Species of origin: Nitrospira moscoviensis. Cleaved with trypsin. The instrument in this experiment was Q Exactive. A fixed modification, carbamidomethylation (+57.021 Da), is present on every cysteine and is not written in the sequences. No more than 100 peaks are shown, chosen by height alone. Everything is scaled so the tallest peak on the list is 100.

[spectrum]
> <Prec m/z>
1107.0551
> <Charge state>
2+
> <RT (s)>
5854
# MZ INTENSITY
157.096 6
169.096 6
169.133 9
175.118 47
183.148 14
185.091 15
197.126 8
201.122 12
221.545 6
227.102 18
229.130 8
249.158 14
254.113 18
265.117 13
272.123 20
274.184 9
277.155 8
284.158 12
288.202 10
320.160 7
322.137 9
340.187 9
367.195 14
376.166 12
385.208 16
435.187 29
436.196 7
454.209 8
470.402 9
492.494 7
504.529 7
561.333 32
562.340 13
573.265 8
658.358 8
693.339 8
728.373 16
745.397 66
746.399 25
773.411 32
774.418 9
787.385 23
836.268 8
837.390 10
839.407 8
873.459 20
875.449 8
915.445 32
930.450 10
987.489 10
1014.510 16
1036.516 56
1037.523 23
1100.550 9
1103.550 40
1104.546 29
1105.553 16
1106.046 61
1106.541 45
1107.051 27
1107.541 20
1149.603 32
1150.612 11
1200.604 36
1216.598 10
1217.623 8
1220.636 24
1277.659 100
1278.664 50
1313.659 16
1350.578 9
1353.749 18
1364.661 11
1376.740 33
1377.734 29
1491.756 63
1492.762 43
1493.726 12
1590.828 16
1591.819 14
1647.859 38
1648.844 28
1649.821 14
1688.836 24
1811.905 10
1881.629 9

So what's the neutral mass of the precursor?
Computed: 2212.096 Da. Method: (m/z − 1.00728) × 2.

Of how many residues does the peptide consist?
The peptide has 20 residues.

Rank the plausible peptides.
{"ISTTYGVDVGAIYQPSSWLR": 0.90}

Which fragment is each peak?
175.118 is y1+ +R, 288.202 is y2+ +L, 745.397 is y6+, 873.459 is y7+ +Q, 1036.516 is y8+ +Y, 1149.603 is y9+ +I, 1220.636 is y10+ +A, 1277.659 is y11+ +G, 1376.740 is y12+ +V, 1491.756 is y13+ +D, 1590.828 is y14+ +V, 1647.859 is y15+ +G, 201.122 is b2+ +IS, 837.390 is b8+, 728.373 is y6-NH3+, 284.158 is b3-H2O+, 385.208 is b4-H2O+, 157.096 is internal GV, 185.091 is internal PS, 249.158 is internal IY-CO, 265.117 is internal TY, 272.123 is internal GVD, 277.155 is internal IY, 320.160 is internal YGV, 322.137 is internal TYG, 435.187 is internal YGVD, 746.399 is y6+ isotope, 1037.523 is y8+ isotope, 1150.612 is y9+ isotope, 1278.664 is y11+ isotope, 1377.734 is y12+ isotope, 1492.762 is y13+ isotope, 1591.819 is y14+ isotope

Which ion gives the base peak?
m/z 1277.659 corresponds to y11+, i.e. the last 11 residues (GAIYQPSSWLR), charge 1+.

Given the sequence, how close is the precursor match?
The m/z calculates to 1107.0655, so the error is -9.4 ppm.

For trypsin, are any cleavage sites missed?
None.